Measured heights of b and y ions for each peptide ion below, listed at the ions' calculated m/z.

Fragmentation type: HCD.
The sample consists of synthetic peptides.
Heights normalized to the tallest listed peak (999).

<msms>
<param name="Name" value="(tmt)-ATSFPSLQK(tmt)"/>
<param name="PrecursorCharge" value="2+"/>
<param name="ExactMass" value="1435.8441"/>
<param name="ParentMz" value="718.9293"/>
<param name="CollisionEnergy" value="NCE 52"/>
<msms>
  <Peak peak_mz="301.207" y="999" assignment="b(1)"/>
  <Peak peak_mz="402.255" y="829" assignment="b(2)"/>
  <Peak peak_mz="489.287" y="699" assignment="b(3)"/>
  <Peak peak_mz="376.276" y="450" assignment="y(1)"/>
  <Peak peak_mz="636.355" y="180" assignment="b(4)"/>
  <Peak peak_mz="504.334" y="160" assignment="y(2)"/>
  <Peak peak_mz="801.503" y="60" assignment="y(5)"/>
  <Peak peak_mz="617.418" y="50" assignment="y(3)"/>
  <Peak peak_mz="704.450" y="40" assignment="y(4)"/>
  <Peak peak_mz="820.440" y="40" assignment="b(6)"/>
</msms>
</msms>

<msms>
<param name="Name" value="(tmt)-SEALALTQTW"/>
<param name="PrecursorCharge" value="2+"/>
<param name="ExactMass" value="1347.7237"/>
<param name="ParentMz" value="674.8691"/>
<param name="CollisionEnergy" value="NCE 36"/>
<msms>
  <Peak peak_mz="701.403" y="999" assignment="b(5)"/>
  <Peak peak_mz="630.366" y="539" assignment="b(4)"/>
  <Peak peak_mz="814.487" y="370" assignment="b(6)"/>
  <Peak peak_mz="517.282" y="240" assignment="b(3)"/>
  <Peak peak_mz="306.145" y="150" assignment="y(2)"/>
  <Peak peak_mz="205.097" y="140" assignment="y(1)"/>
  <Peak peak_mz="915.535" y="120" assignment="b(7)"/>
  <Peak peak_mz="446.245" y="80" assignment="b(2)"/>
  <Peak peak_mz="1043.593" y="60" assignment="b(8)"/>
</msms>
</msms>

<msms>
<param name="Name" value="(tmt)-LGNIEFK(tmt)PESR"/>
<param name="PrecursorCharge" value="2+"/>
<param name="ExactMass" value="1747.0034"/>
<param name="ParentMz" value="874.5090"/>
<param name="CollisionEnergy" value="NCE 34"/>
<msms>
  <Peak peak_mz="262.151" y="999" assignment="y(2)"/>
  <Peak peak_mz="343.254" y="519" assignment="b(1)"/>
  <Peak peak_mz="488.246" y="480" assignment="y(4)"/>
  <Peak peak_mz="1405.764" y="470" assignment="y(10)"/>
  <Peak peak_mz="514.319" y="430" assignment="b(3)"/>
  <Peak peak_mz="756.445" y="360" assignment="b(5)"/>
  <Peak peak_mz="992.573" y="360" assignment="y(6)"/>
  <Peak peak_mz="630.889" y="240" assignment="b(7)²⁺"/>
  <Peak peak_mz="1121.615" y="240" assignment="y(7)"/>
  <Peak peak_mz="1260.772" y="230" assignment="b(7)"/>
  <Peak peak_mz="1486.867" y="230" assignment="b(9)"/>
  <Peak peak_mz="175.119" y="220" assignment="y(1)"/>
  <Peak peak_mz="627.403" y="190" assignment="b(4)"/>
  <Peak peak_mz="400.276" y="170" assignment="b(2)"/>
  <Peak peak_mz="845.504" y="170" assignment="y(5)"/>
  <Peak peak_mz="703.385" y="160" assignment="y(10)²⁺"/>
  <Peak peak_mz="743.937" y="150" assignment="b(9)²⁺"/>
  <Peak peak_mz="787.453" y="140" assignment="b(10)²⁺"/>
  <Peak peak_mz="1573.899" y="130" assignment="b(10)"/>
  <Peak peak_mz="903.514" y="120" assignment="b(6)"/>
  <Peak peak_mz="1234.699" y="120" assignment="y(8)"/>
  <Peak peak_mz="1348.742" y="70" assignment="y(9)"/>
  <Peak peak_mz="617.853" y="60" assignment="y(8)²⁺"/>
  <Peak peak_mz="496.790" y="40" assignment="y(6)²⁺"/>
  <Peak peak_mz="391.194" y="30" assignment="y(3)"/>
  <Peak peak_mz="561.311" y="30" assignment="y(7)²⁺"/>
  <Peak peak_mz="674.875" y="30" assignment="y(9)²⁺"/>
</msms>
</msms>

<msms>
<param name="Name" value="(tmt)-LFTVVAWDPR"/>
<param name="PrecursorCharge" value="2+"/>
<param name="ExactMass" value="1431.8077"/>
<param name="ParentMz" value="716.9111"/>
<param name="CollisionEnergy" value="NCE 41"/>
<msms>
  <Peak peak_mz="272.172" y="999" assignment="y(2)"/>
  <Peak peak_mz="175.119" y="280" assignment="y(1)"/>
  <Peak peak_mz="591.370" y="170" assignment="b(3)"/>
  <Peak peak_mz="343.254" y="130" assignment="b(1)"/>
  <Peak peak_mz="690.439" y="120" assignment="b(4)"/>
  <Peak peak_mz="490.323" y="100" assignment="b(2)"/>
  <Peak peak_mz="789.507" y="70" assignment="b(5)"/>
  <Peak peak_mz="860.544" y="30" assignment="b(6)"/>
  <Peak peak_mz="1161.651" y="10" assignment="b(8)"/>
</msms>
</msms>

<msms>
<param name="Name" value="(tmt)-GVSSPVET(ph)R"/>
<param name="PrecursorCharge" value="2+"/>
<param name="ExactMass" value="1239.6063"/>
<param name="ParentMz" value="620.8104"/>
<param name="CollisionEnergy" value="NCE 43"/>
<msms>
  <Peak peak_mz="560.324" y="999" assignment="b(4)"/>
  <Peak peak_mz="175.119" y="390" assignment="y(1)"/>
  <Peak peak_mz="287.192" y="320" assignment="b(1)"/>
  <Peak peak_mz="473.292" y="320" assignment="b(3)"/>
  <Peak peak_mz="386.260" y="290" assignment="b(2)"/>
  <Peak peak_mz="756.445" y="270" assignment="b(6)"/>
  <Peak peak_mz="885.488" y="110" assignment="b(7)"/>
  <Peak peak_mz="657.377" y="40" assignment="b(5)"/>
</msms>
</msms>

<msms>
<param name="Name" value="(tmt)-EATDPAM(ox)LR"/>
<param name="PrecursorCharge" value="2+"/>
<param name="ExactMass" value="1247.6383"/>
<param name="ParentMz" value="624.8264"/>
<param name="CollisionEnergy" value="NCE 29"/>
<msms>
  <Peak peak_mz="646.325" y="999" assignment="b(4)"/>
  <Peak peak_mz="603.328" y="749" assignment="y(5)"/>
  <Peak peak_mz="175.119" y="30" assignment="y(1)"/>
  <Peak peak_mz="359.213" y="30" assignment="b(1)"/>
  <Peak peak_mz="814.414" y="30" assignment="b(6)"/>
  <Peak peak_mz="961.450" y="30" assignment="b(7)"/>
  <Peak peak_mz="430.250" y="20" assignment="b(2)"/>
  <Peak peak_mz="890.440" y="20" assignment="y(8)"/>
  <Peak peak_mz="1074.534" y="20" assignment="b(8)"/>
  <Peak peak_mz="819.403" y="10" assignment="y(7)"/>
</msms>
</msms>

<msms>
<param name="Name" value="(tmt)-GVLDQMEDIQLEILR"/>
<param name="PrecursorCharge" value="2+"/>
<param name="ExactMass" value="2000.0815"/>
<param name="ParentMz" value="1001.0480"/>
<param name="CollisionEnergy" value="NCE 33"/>
<msms>
  <Peak peak_mz="614.371" y="999" assignment="b(4)"/>
  <Peak peak_mz="884.556" y="659" assignment="y(7)"/>
  <Peak peak_mz="1117.540" y="589" assignment="b(8)"/>
  <Peak peak_mz="386.260" y="450" assignment="b(2)"/>
  <Peak peak_mz="175.119" y="360" assignment="y(1)"/>
  <Peak peak_mz="1387.725" y="250" assignment="y(11)"/>
  <Peak peak_mz="401.287" y="230" assignment="y(3)"/>
  <Peak peak_mz="499.344" y="220" assignment="b(3)"/>
  <Peak peak_mz="999.583" y="190" assignment="y(8)"/>
  <Peak peak_mz="873.470" y="170" assignment="b(6)"/>
  <Peak peak_mz="1002.513" y="170" assignment="b(7)"/>
  <Peak peak_mz="287.192" y="150" assignment="b(1)"/>
  <Peak peak_mz="742.430" y="140" assignment="b(5)"/>
  <Peak peak_mz="1259.666" y="110" assignment="y(10)"/>
  <Peak peak_mz="771.472" y="100" assignment="y(6)"/>
  <Peak peak_mz="1358.682" y="100" assignment="b(10)"/>
  <Peak peak_mz="1615.836" y="90" assignment="y(13)"/>
  <Peak peak_mz="643.414" y="80" assignment="y(5)"/>
  <Peak peak_mz="1502.752" y="80" assignment="y(12)"/>
  <Peak peak_mz="1600.809" y="80" assignment="b(12)"/>
  <Peak peak_mz="288.203" y="70" assignment="y(2)"/>
</msms>
</msms>

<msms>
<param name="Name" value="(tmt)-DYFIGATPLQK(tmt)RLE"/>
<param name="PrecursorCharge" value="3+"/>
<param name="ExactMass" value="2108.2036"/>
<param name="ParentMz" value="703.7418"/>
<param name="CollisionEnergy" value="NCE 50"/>
<msms>
  <Peak peak_mz="345.197" y="999" assignment="b(1)"/>
  <Peak peak_mz="508.260" y="709" assignment="b(2)"/>
  <Peak peak_mz="655.329" y="639" assignment="b(3)"/>
  <Peak peak_mz="825.434" y="220" assignment="b(5)"/>
  <Peak peak_mz="768.413" y="120" assignment="b(4)"/>
  <Peak peak_mz="896.472" y="60" assignment="b(6)"/>
  <Peak peak_mz="417.246" y="50" assignment="y(3)"/>
  <Peak peak_mz="1112.699" y="30" assignment="y(7)"/>
  <Peak peak_mz="148.060" y="20" assignment="y(1)"/>
  <Peak peak_mz="774.503" y="20" assignment="y(4)"/>
  <Peak peak_mz="997.519" y="20" assignment="b(7)"/>
  <Peak peak_mz="1341.805" y="20" assignment="y(10)"/>
  <Peak peak_mz="902.562" y="10" assignment="y(5)"/>
</msms>
</msms>

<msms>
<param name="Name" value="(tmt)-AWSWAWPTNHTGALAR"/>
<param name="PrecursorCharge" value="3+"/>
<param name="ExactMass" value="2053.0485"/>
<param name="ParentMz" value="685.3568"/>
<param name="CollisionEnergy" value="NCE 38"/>
<msms>
  <Peak peak_mz="831.435" y="999" assignment="b(5)"/>
  <Peak peak_mz="1037.549" y="559" assignment="y(10)"/>
  <Peak peak_mz="574.319" y="549" assignment="b(3)"/>
  <Peak peak_mz="760.398" y="529" assignment="b(4)"/>
  <Peak peak_mz="588.346" y="420" assignment="y(6)"/>
  <Peak peak_mz="487.287" y="410" assignment="b(2)"/>
  <Peak peak_mz="725.405" y="230" assignment="y(7)"/>
  <Peak peak_mz="940.496" y="200" assignment="y(9)"/>
  <Peak peak_mz="839.448" y="190" assignment="y(8)"/>
  <Peak peak_mz="175.119" y="180" assignment="y(1)"/>
  <Peak peak_mz="301.207" y="180" assignment="b(1)"/>
  <Peak peak_mz="519.278" y="150" assignment="y(10)²⁺"/>
  <Peak peak_mz="1017.514" y="140" assignment="b(6)"/>
  <Peak peak_mz="363.206" y="60" assignment="y(7)²⁺"/>
  <Peak peak_mz="1223.628" y="60" assignment="y(11)"/>
  <Peak peak_mz="470.752" y="50" assignment="y(9)²⁺"/>
  <Peak peak_mz="430.277" y="40" assignment="y(4)"/>
  <Peak peak_mz="420.228" y="30" assignment="y(8)²⁺"/>
  <Peak peak_mz="359.240" y="20" assignment="y(3)"/>
</msms>
</msms>

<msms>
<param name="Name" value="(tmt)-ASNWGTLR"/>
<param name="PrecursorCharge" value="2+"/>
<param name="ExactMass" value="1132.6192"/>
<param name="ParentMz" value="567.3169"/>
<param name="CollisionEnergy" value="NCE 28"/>
<msms>
  <Peak peak_mz="175.119" y="999" assignment="y(1)"/>
  <Peak peak_mz="846.431" y="480" assignment="b(6)"/>
  <Peak peak_mz="959.515" y="440" assignment="b(7)"/>
  <Peak peak_mz="833.426" y="290" assignment="y(7)"/>
  <Peak peak_mz="745.383" y="280" assignment="b(5)"/>
  <Peak peak_mz="301.207" y="240" assignment="b(1)"/>
  <Peak peak_mz="502.282" y="240" assignment="b(3)"/>
  <Peak peak_mz="746.394" y="190" assignment="y(6)"/>
  <Peak peak_mz="688.362" y="170" assignment="b(4)"/>
  <Peak peak_mz="632.352" y="110" assignment="y(5)"/>
  <Peak peak_mz="388.239" y="90" assignment="b(2)"/>
</msms>
</msms>

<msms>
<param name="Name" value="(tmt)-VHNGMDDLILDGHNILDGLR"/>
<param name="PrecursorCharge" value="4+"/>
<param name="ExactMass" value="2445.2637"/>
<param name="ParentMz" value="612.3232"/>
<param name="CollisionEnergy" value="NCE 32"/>
<msms>
  <Peak peak_mz="319.185" y="999" assignment="b(4)²⁺"/>
  <Peak peak_mz="499.732" y="949" assignment="b(7)²⁺"/>
  <Peak peak_mz="611.831" y="699" assignment="y(11)²⁺"/>
  <Peak peak_mz="556.274" y="519" assignment="b(8)²⁺"/>
  <Peak peak_mz="290.674" y="430" assignment="b(3)²⁺"/>
  <Peak peak_mz="668.373" y="420" assignment="y(12)²⁺"/>
  <Peak peak_mz="800.462" y="390" assignment="y(7)"/>
  <Peak peak_mz="345.224" y="340" assignment="y(3)"/>
  <Peak peak_mz="497.775" y="340" assignment="y(9)²⁺"/>
  <Peak peak_mz="839.942" y="320" assignment="y(15)²⁺"/>
  <Peak peak_mz="442.218" y="310" assignment="b(6)²⁺"/>
  <Peak peak_mz="573.336" y="310" assignment="y(5)"/>
  <Peak peak_mz="466.298" y="290" assignment="b(2)"/>
  <Peak peak_mz="686.420" y="230" assignment="y(6)"/>
  <Peak peak_mz="555.289" y="200" assignment="y(10)²⁺"/>
  <Peak peak_mz="782.428" y="160" assignment="y(14)²⁺"/>
  <Peak peak_mz="1109.570" y="160" assignment="y(10)"/>
  <Peak peak_mz="1222.654" y="150" assignment="y(11)"/>
  <Peak peak_mz="724.915" y="140" assignment="y(13)²⁺"/>
  <Peak peak_mz="469.264" y="120" assignment="y(8)²⁺"/>
  <Peak peak_mz="587.624" y="120" assignment="b(14)³⁺"/>
  <Peak peak_mz="460.251" y="110" assignment="y(4)"/>
  <Peak peak_mz="994.543" y="110" assignment="y(9)"/>
  <Peak peak_mz="329.239" y="100" assignment="b(1)"/>
  <Peak peak_mz="549.610" y="100" assignment="b(13)³⁺"/>
  <Peak peak_mz="175.119" y="90" assignment="y(1)"/>
  <Peak peak_mz="233.652" y="90" assignment="b(2)²⁺"/>
  <Peak peak_mz="384.705" y="90" assignment="b(5)²⁺"/>
  <Peak peak_mz="933.973" y="90" assignment="y(17)²⁺"/>
  <Peak peak_mz="637.362" y="80" assignment="b(4)"/>
  <Peak peak_mz="998.456" y="80" assignment="b(7)"/>
  <Peak peak_mz="580.340" y="70" assignment="b(3)"/>
  <Peak peak_mz="669.358" y="70" assignment="b(10)²⁺"/>
  <Peak peak_mz="905.462" y="70" assignment="y(16)²⁺"/>
  <Peak peak_mz="726.871" y="60" assignment="b(11)²⁺"/>
  <Peak peak_mz="937.521" y="60" assignment="y(8)"/>
  <Peak peak_mz="1111.540" y="60" assignment="b(8)"/>
  <Peak peak_mz="755.382" y="40" assignment="b(12)²⁺"/>
  <Peak peak_mz="768.402" y="40" assignment="b(5)"/>
  <Peak peak_mz="1224.624" y="30" assignment="b(9)"/>
  <Peak peak_mz="1335.738" y="30" assignment="y(12)"/>
  <Peak peak_mz="880.933" y="20" assignment="b(14)²⁺"/>
</msms>
</msms>